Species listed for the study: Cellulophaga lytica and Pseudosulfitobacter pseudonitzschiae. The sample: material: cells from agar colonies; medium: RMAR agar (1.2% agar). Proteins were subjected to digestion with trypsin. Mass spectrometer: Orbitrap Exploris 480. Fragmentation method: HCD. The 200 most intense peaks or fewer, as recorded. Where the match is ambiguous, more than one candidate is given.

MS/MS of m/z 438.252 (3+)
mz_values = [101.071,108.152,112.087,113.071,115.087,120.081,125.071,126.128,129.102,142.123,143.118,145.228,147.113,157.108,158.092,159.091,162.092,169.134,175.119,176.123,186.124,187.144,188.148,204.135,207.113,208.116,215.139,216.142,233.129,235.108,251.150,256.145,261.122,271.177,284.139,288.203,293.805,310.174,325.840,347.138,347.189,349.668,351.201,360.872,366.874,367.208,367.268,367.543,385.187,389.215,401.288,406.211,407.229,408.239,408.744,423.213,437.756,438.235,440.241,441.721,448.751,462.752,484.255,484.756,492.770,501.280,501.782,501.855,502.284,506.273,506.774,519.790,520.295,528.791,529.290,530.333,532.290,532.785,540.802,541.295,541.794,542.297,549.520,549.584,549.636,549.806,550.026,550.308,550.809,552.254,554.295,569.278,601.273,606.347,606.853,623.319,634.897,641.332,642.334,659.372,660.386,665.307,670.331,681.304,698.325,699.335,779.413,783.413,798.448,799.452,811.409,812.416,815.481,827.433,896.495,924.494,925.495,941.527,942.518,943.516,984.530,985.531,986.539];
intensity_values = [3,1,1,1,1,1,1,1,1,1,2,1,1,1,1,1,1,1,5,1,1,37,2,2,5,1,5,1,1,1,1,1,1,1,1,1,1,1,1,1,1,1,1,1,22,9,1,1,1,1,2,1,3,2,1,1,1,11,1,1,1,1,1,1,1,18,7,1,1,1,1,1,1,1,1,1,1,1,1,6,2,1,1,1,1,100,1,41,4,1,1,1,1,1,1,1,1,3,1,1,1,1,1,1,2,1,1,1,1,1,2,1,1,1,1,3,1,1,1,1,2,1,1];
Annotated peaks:
175.119	y_1
288.203	y_2
401.288	y_3
530.333	y_4
659.372	y_5
815.481	y_6
408.239	y_6++
501.280	y_7++
549.806	y_8++
366.874	y_8+++
606.347	y_9++
215.139	b_2
783.413	b_6
157.108	y_1-H2O
158.092	y_1-NH3
271.177	y_2-NH3
798.448	y_6-NH3
984.530	y_7-NH3
492.770	y_7-NH3++
540.802	y_8-H2O++
541.295	y_8-NH3++
187.144	a_2
256.145	int. PW-CO
284.139	int. PW
440.241	int. PWR
601.273	int. WREE
698.325	int. PWREE
811.409	int. PWREEI
112.087	imm. R-NH3
159.091	imm. W
176.123	y_1 13C
188.148	a_2 13C
216.142	b_2 13C
367.208	y_8+++ 13C
367.543	y_8+++ 13C2
408.744	y_6++ 13C
501.782	y_7++ 13C
502.284	y_7++ 13C2
541.794	y_8-NH3++ 13C
542.297	y_8-NH3++ 13C2
550.308	y_8++ 13C
550.809	y_8++ 13C2
606.853	y_9++ 13C
799.452	y_6-NH3 13C
812.416	int. PWREEI 13C
985.531	y_7-NH3 13C
986.539	y_7-NH3 13C2
Candidate sequences: {"TLPWREEILR": "99%"}
PTMs: none
Calculated monoisotopic mass: 1311.7299 Da
Matched intensity: 83%
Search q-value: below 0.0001
Protein: Alpha,alpha-trehalose-phosphate synthase (Celly_2540, F0RIL3)
Residues: 177-186
Precursor neutral mass: 1311.734 Da
Stretches of unproven order: none